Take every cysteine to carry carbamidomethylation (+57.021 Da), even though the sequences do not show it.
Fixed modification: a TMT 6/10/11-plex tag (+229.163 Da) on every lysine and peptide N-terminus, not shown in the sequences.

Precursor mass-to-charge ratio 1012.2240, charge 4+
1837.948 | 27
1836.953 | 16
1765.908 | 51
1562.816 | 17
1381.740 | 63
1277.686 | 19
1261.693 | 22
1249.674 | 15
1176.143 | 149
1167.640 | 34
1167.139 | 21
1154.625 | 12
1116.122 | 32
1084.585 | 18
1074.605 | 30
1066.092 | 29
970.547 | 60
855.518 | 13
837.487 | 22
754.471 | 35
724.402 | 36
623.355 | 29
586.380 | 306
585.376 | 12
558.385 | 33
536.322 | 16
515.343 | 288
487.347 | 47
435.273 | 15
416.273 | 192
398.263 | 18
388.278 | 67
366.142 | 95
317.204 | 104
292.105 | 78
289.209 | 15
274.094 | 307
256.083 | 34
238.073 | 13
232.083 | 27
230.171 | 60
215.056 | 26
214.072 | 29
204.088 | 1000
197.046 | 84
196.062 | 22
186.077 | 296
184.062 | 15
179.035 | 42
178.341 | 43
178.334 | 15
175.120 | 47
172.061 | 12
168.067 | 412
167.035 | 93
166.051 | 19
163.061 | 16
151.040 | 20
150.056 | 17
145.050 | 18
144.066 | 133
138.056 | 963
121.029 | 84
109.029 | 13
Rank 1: SVVAPATDGGLNLTSTFLR with an N-glycan of about 1898 Da, composition not settled [highly likely]
Fragment annotation:
  204.088 HexNAc oxonium
  138.056 HexNAc fragment oxonium
  168.067 HexNAc-2H2O oxonium
  274.094 NeuAc-H2O oxonium
  586.380 b4
  186.077 HexNAc-H2O oxonium
  515.343 b3
  416.273 b2
  1176.143 Y1++
  144.066 HexNAc fragment oxonium
  317.204 b1
  366.142 HexHexNAc oxonium
  292.105 NeuAc oxonium
  388.278 a2
  970.547 b8
  230.171 tag ion
  175.120 y1
  487.347 a3
  724.402 y6
  754.471 b6
  558.385 a4
  1074.605 Y0++
  623.355 y5
  837.487 y7
  1277.686 Y2++
  398.263 b2-H2O
  1084.585 b10
  1562.816 y15
  536.322 y4
  289.209 a1
  435.273 y3
  855.518 b7

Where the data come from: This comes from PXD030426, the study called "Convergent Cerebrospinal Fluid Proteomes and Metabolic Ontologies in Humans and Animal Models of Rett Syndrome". Species in the dataset: Homo sapiens and Rattus norvegicus. The digesting enzyme was trypsin. Instrument used: Orbitrap Fusion Lumos. Fragmentation used: HCD.